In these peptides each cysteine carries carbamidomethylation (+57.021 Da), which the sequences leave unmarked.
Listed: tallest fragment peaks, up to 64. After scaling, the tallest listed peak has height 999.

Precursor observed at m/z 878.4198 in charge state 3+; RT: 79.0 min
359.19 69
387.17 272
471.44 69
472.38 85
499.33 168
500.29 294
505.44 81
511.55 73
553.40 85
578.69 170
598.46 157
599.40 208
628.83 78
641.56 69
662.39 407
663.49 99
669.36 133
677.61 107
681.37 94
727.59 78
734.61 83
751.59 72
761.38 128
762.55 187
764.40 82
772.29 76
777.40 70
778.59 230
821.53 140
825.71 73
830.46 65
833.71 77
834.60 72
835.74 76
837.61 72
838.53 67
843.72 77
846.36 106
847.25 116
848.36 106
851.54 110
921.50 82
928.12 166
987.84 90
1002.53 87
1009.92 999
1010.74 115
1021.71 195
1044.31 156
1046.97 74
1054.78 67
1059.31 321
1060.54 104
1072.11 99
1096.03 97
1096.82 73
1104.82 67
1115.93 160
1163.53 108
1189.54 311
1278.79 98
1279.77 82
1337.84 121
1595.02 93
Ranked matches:
1. QQFLVYCEIDGSGN[Deamidated]GWTVFQKR: 95%
Mods: deamidation on N14; Chemical formula: C118H173N31O36S; Mass error: -0.2 ppm; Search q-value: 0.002
Labelled peaks:
359.19 69 unassigned
387.17 272 unassigned
471.44 69 unassigned
472.38 85 unassigned
499.33 168 b4-H2O
500.29 294 unassigned
505.44 81 unassigned
511.55 73 y8(2+)
553.40 85 unassigned
578.69 170 unassigned
598.46 157 b5-H2O
599.40 208 b5-NH3
628.83 78 unassigned
641.56 69 unassigned
662.39 407 unassigned
663.49 99 unassigned
669.36 133 y12(2+)
677.61 107 y5 or b11(2+)
681.37 94 unassigned
727.59 78 unassigned
734.61 83 unassigned
751.59 72 a6
761.38 128 unassigned
762.55 187 b6-NH3
764.40 82 unassigned
772.29 76 unassigned
777.40 70 unassigned
778.59 230 y6
821.53 140 unassigned
825.71 73 unassigned
830.46 65 unassigned
833.71 77 unassigned
834.60 72 unassigned
835.74 76 b15(2+)
837.61 72 unassigned
838.53 67 unassigned
843.72 77 unassigned
846.36 106 unassigned
847.25 116 unassigned
848.36 106 unassigned
851.54 110 unassigned
921.50 82 b7-H2O
928.12 166 y16(2+)
987.84 90 unassigned
1002.53 87 unassigned
1009.92 999 y17(2+)
1010.74 115 unassigned
1021.71 195 y8
1044.31 156 unassigned
1046.97 74 unassigned
1054.78 67 unassigned
1059.31 321 y18(2+)
1060.54 104 unassigned
1072.11 99 unassigned
1096.03 97 unassigned
1096.82 73 unassigned
1104.82 67 unassigned
1115.93 160 y19(2+)
1163.53 108 unassigned
1189.54 311 y20(2+)
1278.79 98 b10-H2O
1279.77 82 b10-H2O 13C
1337.84 121 y12
1595.02 93 unassigned

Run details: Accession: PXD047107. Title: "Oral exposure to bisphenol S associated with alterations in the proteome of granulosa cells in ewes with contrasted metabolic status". The sample is from Ovis aries. The study examines how chronic oral bisphenol S exposure (0 or 50 µg/kg/day) affects the granulosa cell proteome of ewes on restricted or well-fed diets, in a 2x2 design with 4 pooled biological replicates per group. Conditions of this sample: strain: Ile-de-France; material: granulosa cells from preovulatory follicles; fraction: gel band 4. The peptides result from digestion with trypsin. Instrument used: LTQ Orbitrap Velos. Low-resolution MS/MS; allow 0.5 m/z on fragment masses.